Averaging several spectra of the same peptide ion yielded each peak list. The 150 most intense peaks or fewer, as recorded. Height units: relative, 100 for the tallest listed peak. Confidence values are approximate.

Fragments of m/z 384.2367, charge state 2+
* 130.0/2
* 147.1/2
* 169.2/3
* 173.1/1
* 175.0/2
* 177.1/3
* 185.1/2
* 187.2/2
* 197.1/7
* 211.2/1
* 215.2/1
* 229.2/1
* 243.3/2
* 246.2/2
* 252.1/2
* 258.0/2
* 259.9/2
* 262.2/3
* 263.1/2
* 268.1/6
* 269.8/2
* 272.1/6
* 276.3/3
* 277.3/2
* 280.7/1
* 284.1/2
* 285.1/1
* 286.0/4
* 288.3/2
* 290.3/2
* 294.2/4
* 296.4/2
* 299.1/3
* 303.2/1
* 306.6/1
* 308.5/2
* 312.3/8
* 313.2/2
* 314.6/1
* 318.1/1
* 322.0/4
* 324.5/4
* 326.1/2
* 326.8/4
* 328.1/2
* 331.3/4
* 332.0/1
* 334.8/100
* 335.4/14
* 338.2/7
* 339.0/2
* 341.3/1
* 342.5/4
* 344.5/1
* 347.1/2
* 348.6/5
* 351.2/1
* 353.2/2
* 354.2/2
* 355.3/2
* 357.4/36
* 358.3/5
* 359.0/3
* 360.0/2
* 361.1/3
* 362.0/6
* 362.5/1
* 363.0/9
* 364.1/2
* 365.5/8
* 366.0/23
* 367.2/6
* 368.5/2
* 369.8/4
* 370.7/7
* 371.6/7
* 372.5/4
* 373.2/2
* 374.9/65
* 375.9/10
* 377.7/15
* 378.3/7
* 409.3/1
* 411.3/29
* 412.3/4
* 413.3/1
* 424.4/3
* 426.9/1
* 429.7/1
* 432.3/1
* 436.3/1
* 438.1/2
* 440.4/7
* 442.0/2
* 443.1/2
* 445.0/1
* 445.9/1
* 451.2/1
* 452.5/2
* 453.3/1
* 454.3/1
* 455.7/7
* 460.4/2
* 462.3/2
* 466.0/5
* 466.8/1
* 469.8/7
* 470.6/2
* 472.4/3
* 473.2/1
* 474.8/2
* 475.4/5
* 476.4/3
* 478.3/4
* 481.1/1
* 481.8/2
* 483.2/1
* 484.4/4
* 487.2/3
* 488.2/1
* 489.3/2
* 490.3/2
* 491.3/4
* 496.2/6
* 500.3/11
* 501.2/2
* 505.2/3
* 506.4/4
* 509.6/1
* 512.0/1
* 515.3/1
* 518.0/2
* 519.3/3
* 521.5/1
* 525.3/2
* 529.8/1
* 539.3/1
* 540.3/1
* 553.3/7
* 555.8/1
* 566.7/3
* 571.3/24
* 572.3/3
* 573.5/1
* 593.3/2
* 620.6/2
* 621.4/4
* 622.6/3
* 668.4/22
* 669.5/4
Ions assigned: b2 (197.1) | y6²⁺ (334.8) | y3 (357.4) | y3 isotope (358.3) | precursor-H2O²⁺ (374.9) | b4 (411.3) | b4 isotope (412.3) | b5-H2O (490.3) | y5-H2O (553.3) | y5 (571.3) | y5 isotope (572.3) | b6 (621.4) | y6 (668.4) | y6 isotope (669.5)
Proposed peptide: VPVDPIK [0.95]
PTMs: none
Elemental formula: C36H62N8O10
Theoretical neutral mass: 766.4589 Da
Matched intensity: 42%
Bonds covered: 4 of 6
Protein match: SWR1 complex bromodomain subunit bdf1 (bdf1, Q9Y7N0)
Taxon: Schizosaccharomyces pombe
Order not fixed by the main ion series: V3-D4, P5-I6

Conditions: The biological material was derived from Schizosaccharomyces pombe. Precursor fragmentation: CID. Fragment tolerance: 0.5 m/z.